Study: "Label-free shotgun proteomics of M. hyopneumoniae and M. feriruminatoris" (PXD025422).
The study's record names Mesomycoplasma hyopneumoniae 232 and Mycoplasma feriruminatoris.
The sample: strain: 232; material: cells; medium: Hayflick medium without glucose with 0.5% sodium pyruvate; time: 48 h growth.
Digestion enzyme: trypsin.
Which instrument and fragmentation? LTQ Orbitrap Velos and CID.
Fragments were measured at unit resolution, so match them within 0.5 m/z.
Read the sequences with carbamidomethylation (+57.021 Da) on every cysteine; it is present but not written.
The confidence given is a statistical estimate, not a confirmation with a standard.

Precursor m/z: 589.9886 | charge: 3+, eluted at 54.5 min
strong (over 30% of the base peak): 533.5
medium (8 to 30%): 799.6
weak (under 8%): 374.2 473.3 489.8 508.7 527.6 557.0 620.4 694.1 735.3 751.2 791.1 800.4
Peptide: VAPNNQKPIADFVAQR
Match confidence: 0.99
PTMs: none
Theoretical neutral mass: 1766.9428 Da
Mass error: +0.7 ppm
Cleavages seen: 2 of 15
Protein's organism: Mesomycoplasma hyopneumoniae
Residues the ladder does not order: P3-R16
Peaks accounted for: 533.5 -> y14+++, 557.0 -> y15+++, 799.6 -> y14++